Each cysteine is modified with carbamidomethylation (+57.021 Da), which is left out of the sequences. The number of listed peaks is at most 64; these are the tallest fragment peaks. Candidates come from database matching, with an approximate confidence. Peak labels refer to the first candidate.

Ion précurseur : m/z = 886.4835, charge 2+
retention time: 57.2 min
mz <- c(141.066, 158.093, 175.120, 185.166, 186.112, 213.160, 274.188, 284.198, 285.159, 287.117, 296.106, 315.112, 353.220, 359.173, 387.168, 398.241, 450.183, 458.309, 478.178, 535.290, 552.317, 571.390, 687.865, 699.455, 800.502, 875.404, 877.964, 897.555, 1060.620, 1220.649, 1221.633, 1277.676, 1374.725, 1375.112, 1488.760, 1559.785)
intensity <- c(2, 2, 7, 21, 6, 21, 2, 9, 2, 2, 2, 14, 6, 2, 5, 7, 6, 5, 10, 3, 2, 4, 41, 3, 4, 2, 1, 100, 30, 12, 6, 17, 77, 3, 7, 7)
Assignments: 175.120 y1, 274.188 y2, 458.309 y4, 571.390 y5, 699.455 y7, 800.502 y8, 897.555 y9, 1060.620 y10, 1220.649 y11, 1277.676 y12, 1374.725 y13, 687.865 y13++, 1488.760 y14, 213.160 b2, 284.198 b3, 398.241 b4, 552.317 b6, 875.404 b8, 158.093 y1-NH3, 535.290 b6-NH3, 185.166 a2, 877.964 prec-NH3++, 285.159 VAN internal, 315.112 PGC internal, 478.178 PGCY internal
Proposed peptide: LVANPGCYPTGAIALVR
Certainty: almost certain
Mods: only the fixed ones | Chemical formula: C79H130N22O22S | Calculated mass: 1770.9451 Da | Mass error: +4.2 ppm | Cleavages seen: 13 of 16 | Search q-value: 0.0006 | Species: Brucella abortus | Neutral mass: 1770.952 Da | Residues whose order the peaks leave open: L1-V2, G11-A12, A14-L15

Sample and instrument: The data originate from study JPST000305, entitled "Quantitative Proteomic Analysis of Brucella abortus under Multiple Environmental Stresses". Origin (species): Brucella abortus. Enzyme used for proteolysis: trypsin. Mass spectrometer used: Q Exactive.